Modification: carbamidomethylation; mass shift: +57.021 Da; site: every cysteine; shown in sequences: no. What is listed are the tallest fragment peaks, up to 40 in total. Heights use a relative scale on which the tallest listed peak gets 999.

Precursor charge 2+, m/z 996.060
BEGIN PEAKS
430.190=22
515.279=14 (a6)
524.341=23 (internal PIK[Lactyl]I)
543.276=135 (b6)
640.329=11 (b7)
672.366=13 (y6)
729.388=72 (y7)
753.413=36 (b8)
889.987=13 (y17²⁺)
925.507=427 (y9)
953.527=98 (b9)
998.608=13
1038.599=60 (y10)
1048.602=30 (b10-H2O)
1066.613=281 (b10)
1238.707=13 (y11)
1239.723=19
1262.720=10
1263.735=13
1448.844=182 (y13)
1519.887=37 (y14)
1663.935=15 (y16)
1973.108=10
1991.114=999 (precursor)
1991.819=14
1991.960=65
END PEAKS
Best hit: VLDSGAPIK[Lactyl]IPVGPETLGR
Est. probability: 0.90
Competing matches: n/a
PTMs: lactylation on K9 | Cleavages seen: 10 of 18 | Source protein: ATP synthase F(1) complex catalytic subunit beta, mitochondrial (Atp5f1b, P56480) | Organism: Mus musculus | Observed mass: 1990.105 Da | Order not shown by the fragments: V1-L2, S4-G5, P11-V12, P14-R19

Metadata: The sample analysed here came from Mus musculus. Recorded for this sample: material: kidney. Proteins were proteolysed with trypsin. Measurements were performed with timsTOF Pro as the instrument. Fragment m/z values are singly charged equivalents where a charge could be assigned, and as recorded otherwise.